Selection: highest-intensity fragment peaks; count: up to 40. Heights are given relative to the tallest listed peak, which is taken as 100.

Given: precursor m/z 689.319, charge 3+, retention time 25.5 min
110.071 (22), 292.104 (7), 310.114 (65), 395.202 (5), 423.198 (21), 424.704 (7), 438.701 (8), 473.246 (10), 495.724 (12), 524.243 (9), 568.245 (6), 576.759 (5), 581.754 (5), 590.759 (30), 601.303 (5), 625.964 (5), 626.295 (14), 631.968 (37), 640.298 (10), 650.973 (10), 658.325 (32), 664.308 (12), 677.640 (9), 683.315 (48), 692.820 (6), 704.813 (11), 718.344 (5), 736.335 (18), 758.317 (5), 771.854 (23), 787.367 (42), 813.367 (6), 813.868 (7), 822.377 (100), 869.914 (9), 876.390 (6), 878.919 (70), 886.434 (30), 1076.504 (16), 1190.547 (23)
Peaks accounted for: 473.246: y5, 601.303: y6, 658.325: y7, 787.367: y8, 886.434: y9, 1076.504: y10, 1190.547: y11, 664.308: y12^2, 692.820: y13^2, 736.335: y14^2, 771.854: y15^2, 822.377: y16^2, 878.919: y17^2, 631.968: y18^3, 650.973: y19^3, 310.114: b3, 423.198: b4, 524.243: b5, 876.390: b9, 438.701: b9^2, 495.724: b10^2, 590.759: b11^2, 640.298: b12^2, 704.813: b13^2, 813.367: y16-H2O^2, 813.868: y16-NH3^2, 869.914: y17-H2O^2, 292.104: b3-H2O, 581.754: b11-H2O^2, 395.202: a4, 683.315: prec-H2O^3, 110.071: imm H
Best match: DGHLTASGHNW[Trp->Kynurenin]VEGQGSGPR (90%)
Modified residues: oxidation to kynurenine on W11 | Theoretical neutral mass: 2064.9362 Da | Bonds covered: 15 of 19

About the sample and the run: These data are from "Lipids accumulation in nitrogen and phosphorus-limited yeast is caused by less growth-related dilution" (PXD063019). Organisms in this study: Yarrowia lipolytica and Rhodotorula toruloides. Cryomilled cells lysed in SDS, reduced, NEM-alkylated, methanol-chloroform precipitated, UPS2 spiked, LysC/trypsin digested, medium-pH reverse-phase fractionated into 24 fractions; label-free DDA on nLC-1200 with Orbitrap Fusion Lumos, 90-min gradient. Sample conditions: strain: IFO0880; material: cells; method: label-free data-dependent acquisition, Orbitrap Fusion Lumos. Digested with trypsin. Fragmentation = HCD.